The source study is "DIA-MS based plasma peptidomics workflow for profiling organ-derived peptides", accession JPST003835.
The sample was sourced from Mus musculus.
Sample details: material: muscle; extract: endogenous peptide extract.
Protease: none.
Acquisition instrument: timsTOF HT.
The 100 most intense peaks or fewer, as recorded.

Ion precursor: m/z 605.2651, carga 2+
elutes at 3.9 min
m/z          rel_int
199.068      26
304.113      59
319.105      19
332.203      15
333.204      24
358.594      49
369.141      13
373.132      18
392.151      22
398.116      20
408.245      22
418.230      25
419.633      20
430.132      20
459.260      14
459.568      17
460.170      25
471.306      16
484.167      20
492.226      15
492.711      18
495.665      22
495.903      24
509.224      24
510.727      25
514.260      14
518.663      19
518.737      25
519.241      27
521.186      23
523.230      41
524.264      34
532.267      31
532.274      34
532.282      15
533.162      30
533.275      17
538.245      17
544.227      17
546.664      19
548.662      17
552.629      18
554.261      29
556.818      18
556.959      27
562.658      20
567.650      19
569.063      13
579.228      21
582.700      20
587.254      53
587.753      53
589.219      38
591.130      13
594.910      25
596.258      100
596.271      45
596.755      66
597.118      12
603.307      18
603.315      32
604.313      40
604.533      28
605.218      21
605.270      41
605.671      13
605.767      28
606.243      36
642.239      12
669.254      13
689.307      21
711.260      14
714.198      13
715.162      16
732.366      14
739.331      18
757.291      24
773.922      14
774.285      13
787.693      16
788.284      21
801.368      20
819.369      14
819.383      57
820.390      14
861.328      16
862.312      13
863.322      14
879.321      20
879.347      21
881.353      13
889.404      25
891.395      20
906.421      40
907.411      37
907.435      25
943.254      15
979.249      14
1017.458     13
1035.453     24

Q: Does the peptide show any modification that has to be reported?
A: No, none.

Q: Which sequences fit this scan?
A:
1. SSESSEANSPKS - 99%

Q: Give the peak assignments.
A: 596.258 precursor-H2O²⁺ | 596.755 precursor-H2O²⁺ 13C | 304.113 b3 | 819.383 y8 | 906.421 y9 | 589.219 b6-H2O | 532.274 y5 | 460.170 b5-H2O | 889.404 y9-NH3 | 418.230 y4 | 509.224 y10-H2O²⁺ | 1035.453 y10 | 801.368 y8-H2O | 879.321 b9 | 373.132 b4-H2O | 603.307 y6 | 533.275 y5 13C | 544.227 b11-NH3²⁺ | 861.328 b9-H2O | 820.390 y8 13C | 732.366 y7 | 863.322 b9-NH3 13C | 514.260 y5-H2O | 862.312 b9-NH3 | 1017.458 y10-H2O | 774.285 b8-H2O

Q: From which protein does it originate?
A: Seminal vesicle secretory protein 6 (Svs6, Q64356), residues 36 to 47.

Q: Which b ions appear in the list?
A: b3 and b9.

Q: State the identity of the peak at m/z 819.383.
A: The ion at m/z 819.383 is y8, corresponding to the last 8 residues (SEANSPKS), charge 1+.